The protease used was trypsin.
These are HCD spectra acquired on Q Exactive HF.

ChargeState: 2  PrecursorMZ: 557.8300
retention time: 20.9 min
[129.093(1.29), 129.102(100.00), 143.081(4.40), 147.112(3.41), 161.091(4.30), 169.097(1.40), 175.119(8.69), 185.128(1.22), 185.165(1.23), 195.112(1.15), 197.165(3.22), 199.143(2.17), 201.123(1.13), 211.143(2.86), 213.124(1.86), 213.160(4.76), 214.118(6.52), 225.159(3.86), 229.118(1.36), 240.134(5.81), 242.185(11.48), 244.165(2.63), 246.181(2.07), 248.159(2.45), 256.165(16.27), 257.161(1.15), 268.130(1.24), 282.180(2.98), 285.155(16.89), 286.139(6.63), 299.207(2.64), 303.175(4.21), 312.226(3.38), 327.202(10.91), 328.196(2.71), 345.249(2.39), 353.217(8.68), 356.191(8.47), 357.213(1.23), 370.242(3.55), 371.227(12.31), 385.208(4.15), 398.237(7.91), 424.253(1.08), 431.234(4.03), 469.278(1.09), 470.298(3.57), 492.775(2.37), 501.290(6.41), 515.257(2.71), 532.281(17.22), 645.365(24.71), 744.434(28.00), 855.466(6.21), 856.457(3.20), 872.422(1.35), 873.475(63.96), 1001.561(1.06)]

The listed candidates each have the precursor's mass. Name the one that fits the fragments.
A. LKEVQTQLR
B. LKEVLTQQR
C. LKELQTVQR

The peptide is LKEVLTQQR (B).

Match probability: 99%
Peak labels: y1 +R (175.119), y2 +Q (303.175), y3 +Q (431.234), y4 +T (532.281), y5 +L (645.365), y6 +V (744.434), y7 +E (873.475), y8 +K (1001.561), y8²⁺ (501.290), b2 +LK (242.185), b3 +E (371.227), b4 +V (470.298), y4-NH3 (515.257), y7-H2O (855.466), y7-NH3 (856.457), y8-NH3²⁺ (492.775), b2-NH3 (225.159), b3-H2O (353.217), int. VL-CO (185.165), int. EV-CO (201.123), int. VL (213.160), int. EV (229.118), int. KEV (357.213)